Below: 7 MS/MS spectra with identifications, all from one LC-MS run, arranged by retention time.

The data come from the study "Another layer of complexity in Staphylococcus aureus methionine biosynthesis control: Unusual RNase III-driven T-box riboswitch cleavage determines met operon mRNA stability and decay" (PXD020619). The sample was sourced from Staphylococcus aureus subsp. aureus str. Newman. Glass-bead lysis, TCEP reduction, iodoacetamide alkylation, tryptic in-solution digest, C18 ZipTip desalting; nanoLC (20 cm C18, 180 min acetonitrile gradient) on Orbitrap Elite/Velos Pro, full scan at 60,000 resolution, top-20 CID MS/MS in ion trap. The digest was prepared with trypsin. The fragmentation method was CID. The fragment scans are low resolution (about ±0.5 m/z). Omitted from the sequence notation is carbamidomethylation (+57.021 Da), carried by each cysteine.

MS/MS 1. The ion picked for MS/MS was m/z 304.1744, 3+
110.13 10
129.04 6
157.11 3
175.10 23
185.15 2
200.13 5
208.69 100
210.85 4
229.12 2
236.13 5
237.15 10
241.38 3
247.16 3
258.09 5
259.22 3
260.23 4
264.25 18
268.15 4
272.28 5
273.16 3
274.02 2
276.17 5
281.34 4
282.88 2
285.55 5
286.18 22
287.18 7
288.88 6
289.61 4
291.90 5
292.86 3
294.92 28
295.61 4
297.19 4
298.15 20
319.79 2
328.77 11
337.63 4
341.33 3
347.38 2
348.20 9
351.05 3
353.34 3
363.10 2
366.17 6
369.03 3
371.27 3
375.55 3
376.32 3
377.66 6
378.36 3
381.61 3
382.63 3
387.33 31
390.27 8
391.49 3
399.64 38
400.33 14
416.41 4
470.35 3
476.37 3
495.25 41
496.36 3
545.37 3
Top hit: HVEELKR - 0.95
Mods: none | Explained intensity: 53% | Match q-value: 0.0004 | Protein: UDP-N-acetylglucosamine 1-carboxyvinyltransferase 2 (murA2, P65456) | Residues: 336-342
Ion assignments:
110.13 10 unassigned
129.04 6 unassigned
157.11 3 unassigned
175.10 23 y1
185.15 2 unassigned
200.13 5 unassigned
208.69 100 y3++
210.85 4 unassigned
229.12 2 unassigned
236.13 5 unassigned
237.15 10 b2
241.38 3 unassigned
247.16 3 unassigned
258.09 5 unassigned
259.22 3 unassigned
260.23 4 unassigned
264.25 18 y4-H2O++
268.15 4 unassigned
272.28 5 unassigned
273.16 3 unassigned
274.02 2 unassigned
276.17 5 unassigned
281.34 4 unassigned
282.88 2 unassigned
285.55 5 unassigned
286.18 22 y2-NH3
287.18 7 unassigned
288.88 6 unassigned
289.61 4 unassigned
291.90 5 unassigned
292.86 3 unassigned
294.92 28 unassigned
295.61 4 unassigned
297.19 4 unassigned
298.15 20 prec-H2O+++
319.79 2 unassigned
328.77 11 y5-H2O++
337.63 4 unassigned
341.33 3 unassigned
347.38 2 unassigned
348.20 9 b3-H2O
351.05 3 unassigned
353.34 3 unassigned
363.10 2 unassigned
366.17 6 b3
369.03 3 unassigned
371.27 3 unassigned
375.55 3 unassigned
376.32 3 unassigned
377.66 6 unassigned
378.36 3 unassigned
381.61 3 unassigned
382.63 3 unassigned
387.33 31 y6++
390.27 8 unassigned
391.49 3 unassigned
399.64 38 unassigned
400.33 14 unassigned
416.41 4 unassigned
470.35 3 unassigned
476.37 3 unassigned
495.25 41 b4
496.36 3 b4 iso1
545.37 3 y4

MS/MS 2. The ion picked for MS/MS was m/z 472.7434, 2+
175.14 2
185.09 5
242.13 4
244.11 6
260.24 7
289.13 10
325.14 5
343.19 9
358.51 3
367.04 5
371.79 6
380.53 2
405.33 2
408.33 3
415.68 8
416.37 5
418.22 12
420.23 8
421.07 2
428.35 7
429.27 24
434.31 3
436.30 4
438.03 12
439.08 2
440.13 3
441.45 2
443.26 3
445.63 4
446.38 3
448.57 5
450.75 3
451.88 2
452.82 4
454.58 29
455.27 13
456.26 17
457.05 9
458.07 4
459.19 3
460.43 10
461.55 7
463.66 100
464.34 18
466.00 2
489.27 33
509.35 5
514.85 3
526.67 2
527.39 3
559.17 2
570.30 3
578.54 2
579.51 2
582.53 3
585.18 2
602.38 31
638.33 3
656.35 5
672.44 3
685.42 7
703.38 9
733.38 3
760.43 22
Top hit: SPGTLAENR - 0.99
Mods: none | Explained intensity: 58% | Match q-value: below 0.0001 | Protein: SsrA-binding protein (smpB, A6QF90) | Residues: 6-14
Ion assignments:
175.14 2 y1
185.09 5 b2
242.13 4 b3
244.11 6 unassigned
260.24 7 unassigned
289.13 10 y2
325.14 5 b4-H2O
343.19 9 b4
358.51 3 unassigned
367.04 5 unassigned
371.79 6 unassigned
380.53 2 unassigned
405.33 2 unassigned
408.33 3 unassigned
415.68 8 unassigned
416.37 5 unassigned
418.22 12 y3
420.23 8 y8-H2O++
421.07 2 unassigned
428.35 7 unassigned
429.27 24 y8++
434.31 3 unassigned
436.30 4 unassigned
438.03 12 unassigned
439.08 2 unassigned
440.13 3 unassigned
441.45 2 unassigned
443.26 3 unassigned
445.63 4 unassigned
446.38 3 unassigned
448.57 5 unassigned
450.75 3 unassigned
451.88 2 unassigned
452.82 4 unassigned
454.58 29 unassigned
455.27 13 unassigned
456.26 17 b5
457.05 9 unassigned
458.07 4 unassigned
459.19 3 unassigned
460.43 10 unassigned
461.55 7 unassigned
463.66 100 prec-H2O++
464.34 18 unassigned
466.00 2 unassigned
489.27 33 y4
509.35 5 b6-H2O
514.85 3 unassigned
526.67 2 unassigned
527.39 3 b6
559.17 2 unassigned
570.30 3 unassigned
578.54 2 unassigned
579.51 2 unassigned
582.53 3 unassigned
585.18 2 unassigned
602.38 31 y5
638.33 3 b7-H2O
656.35 5 b7
672.44 3 unassigned
685.42 7 y6-H2O
703.38 9 y6
733.38 3 unassigned
760.43 22 y7

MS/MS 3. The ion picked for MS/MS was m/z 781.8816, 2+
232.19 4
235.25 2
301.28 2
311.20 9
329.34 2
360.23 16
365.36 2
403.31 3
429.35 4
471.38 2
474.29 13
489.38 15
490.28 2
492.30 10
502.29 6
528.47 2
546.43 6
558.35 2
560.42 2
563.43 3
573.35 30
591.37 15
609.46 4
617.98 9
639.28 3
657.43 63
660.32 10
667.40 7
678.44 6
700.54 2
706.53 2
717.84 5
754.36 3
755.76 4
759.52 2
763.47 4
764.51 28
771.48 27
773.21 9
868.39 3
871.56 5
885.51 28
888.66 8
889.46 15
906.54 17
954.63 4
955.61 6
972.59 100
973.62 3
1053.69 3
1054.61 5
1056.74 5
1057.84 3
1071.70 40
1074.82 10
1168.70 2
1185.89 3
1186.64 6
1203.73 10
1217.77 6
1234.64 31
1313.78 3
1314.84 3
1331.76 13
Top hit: GATVYVSNNPAEQGR - 0.99
Mods: none | Explained intensity: 89% | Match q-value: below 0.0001 | Protein: Lipoprotein (NWMN_0782, A0A0H3K6X5) | Residues: 129-143
Ion assignments:
232.19 4 y2
235.25 2 unassigned
301.28 2 a4
311.20 9 b4-H2O
329.34 2 b4
360.23 16 y3
365.36 2 unassigned
403.31 3 unassigned
429.35 4 unassigned
471.38 2 y4-H2O
474.29 13 b5-H2O
489.38 15 y4
490.28 2 y4 iso1
492.30 10 b5
502.29 6 unassigned
528.47 2 unassigned
546.43 6 unassigned
558.35 2 unassigned
560.42 2 y5
563.43 3 a6
573.35 30 b6-H2O
591.37 15 b6
609.46 4 unassigned
617.98 9 y11++
639.28 3 unassigned
657.43 63 y6
660.32 10 b7-H2O
667.40 7 y12++
678.44 6 b7
700.54 2 unassigned
706.53 2 unassigned
717.84 5 unassigned
754.36 3 y7-NH3
755.76 4 unassigned
759.52 2 unassigned
763.47 4 unassigned
764.51 28 a8
771.48 27 y7
773.21 9 prec-H2O++
868.39 3 unassigned
871.56 5 unassigned
885.51 28 y8
888.66 8 b9-H2O
889.46 15 b9-NH3
906.54 17 b9
954.63 4 y9-H2O
955.61 6 y9-NH3
972.59 100 y9
973.62 3 y9 iso1
1053.69 3 y10-H2O
1054.61 5 y10-NH3
1056.74 5 b11-H2O
1057.84 3 b11-H2O iso1
1071.70 40 y10
1074.82 10 b11
1168.70 2 unassigned
1185.89 3 unassigned
1186.64 6 b12-NH3
1203.73 10 b12
1217.77 6 unassigned
1234.64 31 y11
1313.78 3 b13-H2O
1314.84 3 unassigned
1331.76 13 b13

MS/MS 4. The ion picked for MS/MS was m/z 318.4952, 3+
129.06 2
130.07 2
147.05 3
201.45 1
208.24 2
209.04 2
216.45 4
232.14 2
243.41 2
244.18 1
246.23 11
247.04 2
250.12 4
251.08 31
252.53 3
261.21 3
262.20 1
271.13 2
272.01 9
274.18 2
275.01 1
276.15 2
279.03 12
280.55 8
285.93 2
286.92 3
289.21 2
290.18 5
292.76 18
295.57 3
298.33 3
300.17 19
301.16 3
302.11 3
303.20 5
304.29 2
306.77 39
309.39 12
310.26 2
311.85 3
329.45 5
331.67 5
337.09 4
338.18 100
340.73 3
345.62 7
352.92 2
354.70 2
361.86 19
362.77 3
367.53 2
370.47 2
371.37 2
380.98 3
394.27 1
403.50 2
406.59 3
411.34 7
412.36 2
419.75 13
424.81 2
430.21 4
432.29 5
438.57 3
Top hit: DYDKWVK - 0.99
Mods: none | Explained intensity: 40% | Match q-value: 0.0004 | Protein: Probable quinol oxidase subunit 2 (qoxA, Q99V36) | Residues: 221-227
Ion assignments:
129.06 2 unassigned
130.07 2 unassigned
147.05 3 y1
201.45 1 unassigned
208.24 2 unassigned
209.04 2 unassigned
216.45 4 unassigned
232.14 2 unassigned
243.41 2 unassigned
244.18 1 unassigned
246.23 11 y2
247.04 2 unassigned
250.12 4 unassigned
251.08 31 a2
252.53 3 unassigned
261.21 3 unassigned
262.20 1 unassigned
271.13 2 unassigned
272.01 9 unassigned
274.18 2 unassigned
275.01 1 unassigned
276.15 2 unassigned
279.03 12 b2
280.55 8 unassigned
285.93 2 unassigned
286.92 3 unassigned
289.21 2 unassigned
290.18 5 unassigned
292.76 18 unassigned
295.57 3 unassigned
298.33 3 unassigned
300.17 19 unassigned
301.16 3 unassigned
302.11 3 unassigned
303.20 5 unassigned
304.29 2 unassigned
306.77 39 unassigned
309.39 12 unassigned
310.26 2 unassigned
311.85 3 unassigned
329.45 5 unassigned
331.67 5 unassigned
337.09 4 unassigned
338.18 100 y5++
340.73 3 unassigned
345.62 7 unassigned
352.92 2 unassigned
354.70 2 unassigned
361.86 19 unassigned
362.77 3 unassigned
367.53 2 unassigned
370.47 2 unassigned
371.37 2 unassigned
380.98 3 unassigned
394.27 1 unassigned
403.50 2 unassigned
406.59 3 unassigned
411.34 7 unassigned
412.36 2 unassigned
419.75 13 y6++
424.81 2 unassigned
430.21 4 unassigned
432.29 5 y3
438.57 3 unassigned

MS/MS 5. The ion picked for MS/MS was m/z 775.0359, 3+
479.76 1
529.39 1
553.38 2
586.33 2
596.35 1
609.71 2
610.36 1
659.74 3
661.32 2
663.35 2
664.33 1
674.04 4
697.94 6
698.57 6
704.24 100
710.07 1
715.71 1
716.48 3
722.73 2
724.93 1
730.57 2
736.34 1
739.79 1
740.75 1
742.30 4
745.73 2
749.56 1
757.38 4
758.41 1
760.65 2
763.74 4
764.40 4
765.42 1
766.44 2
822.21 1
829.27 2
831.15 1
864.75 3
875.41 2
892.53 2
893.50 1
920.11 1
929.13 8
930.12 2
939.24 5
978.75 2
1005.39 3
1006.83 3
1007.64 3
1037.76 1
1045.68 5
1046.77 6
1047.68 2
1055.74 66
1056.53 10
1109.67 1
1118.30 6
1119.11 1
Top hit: VNPGVEAHTHEFIQTGQEDSK - 0.99
Mods: none | Explained intensity: 62% | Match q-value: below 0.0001 | Protein: Diaminopimelate decarboxylase (lysA, A0A0H3KCP4) | Residues: 149-169
Ion assignments:
479.76 1 unassigned
529.39 1 unassigned
553.38 2 unassigned
586.33 2 unassigned
596.35 1 unassigned
609.71 2 unassigned
610.36 1 unassigned
659.74 3 b12++
661.32 2 unassigned
663.35 2 unassigned
664.33 1 unassigned
674.04 4 unassigned
697.94 6 unassigned
698.57 6 unassigned
704.24 100 y19+++
710.07 1 unassigned
715.71 1 unassigned
716.48 3 b13++
722.73 2 unassigned
724.93 1 unassigned
730.57 2 unassigned
736.34 1 unassigned
739.79 1 unassigned
740.75 1 unassigned
742.30 4 unassigned
745.73 2 unassigned
749.56 1 unassigned
757.38 4 unassigned
758.41 1 unassigned
760.65 2 unassigned
763.74 4 unassigned
764.40 4 y7
765.42 1 y7 iso1
766.44 2 unassigned
822.21 1 unassigned
829.27 2 unassigned
831.15 1 unassigned
864.75 3 unassigned
875.41 2 unassigned
892.53 2 unassigned
893.50 1 unassigned
920.11 1 unassigned
929.13 8 y16++
930.12 2 unassigned
939.24 5 unassigned
978.75 2 unassigned
1005.39 3 y9
1006.83 3 unassigned
1007.64 3 unassigned
1037.76 1 unassigned
1045.68 5 b19++
1046.77 6 unassigned
1047.68 2 unassigned
1055.74 66 y19++
1056.53 10 unassigned
1109.67 1 unassigned
1118.30 6 unassigned
1119.11 1 unassigned

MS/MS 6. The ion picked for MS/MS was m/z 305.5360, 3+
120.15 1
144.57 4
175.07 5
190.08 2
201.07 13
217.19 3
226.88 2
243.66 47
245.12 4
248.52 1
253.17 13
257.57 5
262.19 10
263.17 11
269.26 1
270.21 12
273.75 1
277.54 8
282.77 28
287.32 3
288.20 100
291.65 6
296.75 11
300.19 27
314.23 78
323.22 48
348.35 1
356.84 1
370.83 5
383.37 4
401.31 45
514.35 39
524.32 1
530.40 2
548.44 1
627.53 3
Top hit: LRPFLLR - 0.99
Mods: none | Explained intensity: 69% | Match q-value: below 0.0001 | Protein: Uncharacterized protein (NWMN_0807, A0A0H3K7R0) | Residues: 19-25
Ion assignments:
120.15 1 immonium F
144.57 4 y2++
175.07 5 y1
190.08 2 unassigned
201.07 13 y3++
217.19 3 unassigned
226.88 2 unassigned
243.66 47 unassigned
245.12 4 unassigned
248.52 1 unassigned
253.17 13 b2-NH3
257.57 5 b4++
262.19 10 unassigned
263.17 11 unassigned
269.26 1 unassigned
270.21 12 b2
273.75 1 unassigned
277.54 8 unassigned
282.77 28 unassigned
287.32 3 unassigned
288.20 100 y2
291.65 6 unassigned
296.75 11 unassigned
300.19 27 unassigned
314.23 78 b5++
323.22 48 y5++
348.35 1 unassigned
356.84 1 unassigned
370.83 5 b6++
383.37 4 y3-H2O
401.31 45 y3
514.35 39 b4
524.32 1 unassigned
530.40 2 unassigned
548.44 1 unassigned
627.53 3 b5

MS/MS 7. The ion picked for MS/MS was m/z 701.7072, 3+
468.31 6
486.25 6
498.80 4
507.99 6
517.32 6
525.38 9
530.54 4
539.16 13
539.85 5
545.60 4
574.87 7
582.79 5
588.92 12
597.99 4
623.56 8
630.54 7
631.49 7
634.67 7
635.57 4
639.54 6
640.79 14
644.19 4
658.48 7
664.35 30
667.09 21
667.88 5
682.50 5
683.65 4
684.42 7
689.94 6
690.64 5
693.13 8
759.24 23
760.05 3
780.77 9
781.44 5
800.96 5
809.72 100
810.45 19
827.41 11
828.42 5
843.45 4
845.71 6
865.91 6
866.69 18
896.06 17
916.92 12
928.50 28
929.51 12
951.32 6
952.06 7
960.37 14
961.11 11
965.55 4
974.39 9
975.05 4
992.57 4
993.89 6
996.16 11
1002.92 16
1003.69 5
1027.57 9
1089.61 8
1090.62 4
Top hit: VGDTITLASRPASEPLQGYK - 0.99
Mods: none | Explained intensity: 31% | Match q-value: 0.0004 | Protein: Elongation factor 4 (lepA, A6QHC7) | Residues: 279-298
Ion assignments:
468.31 6 unassigned
486.25 6 b5
498.80 4 unassigned
507.99 6 unassigned
517.32 6 unassigned
525.38 9 unassigned
530.54 4 unassigned
539.16 13 unassigned
539.85 5 unassigned
545.60 4 unassigned
574.87 7 unassigned
582.79 5 unassigned
588.92 12 unassigned
597.99 4 unassigned
623.56 8 unassigned
630.54 7 unassigned
631.49 7 unassigned
634.67 7 unassigned
635.57 4 unassigned
639.54 6 unassigned
640.79 14 unassigned
644.19 4 unassigned
658.48 7 unassigned
664.35 30 unassigned
667.09 21 y12++
667.88 5 unassigned
682.50 5 unassigned
683.65 4 unassigned
684.42 7 unassigned
689.94 6 unassigned
690.64 5 unassigned
693.13 8 unassigned
759.24 23 y14++
760.05 3 unassigned
780.77 9 unassigned
781.44 5 unassigned
800.96 5 unassigned
809.72 100 y15++
810.45 19 unassigned
827.41 11 unassigned
828.42 5 unassigned
843.45 4 unassigned
845.71 6 unassigned
865.91 6 unassigned
866.69 18 unassigned
896.06 17 unassigned
916.92 12 y17++
928.50 28 unassigned
929.51 12 unassigned
951.32 6 unassigned
952.06 7 unassigned
960.37 14 unassigned
961.11 11 unassigned
965.55 4 unassigned
974.39 9 y18++ or y9-H2O
975.05 4 unassigned
992.57 4 y9
993.89 6 unassigned
996.16 11 unassigned
1002.92 16 y19++
1003.69 5 unassigned
1027.57 9 unassigned
1089.61 8 y10
1090.62 4 y10 iso1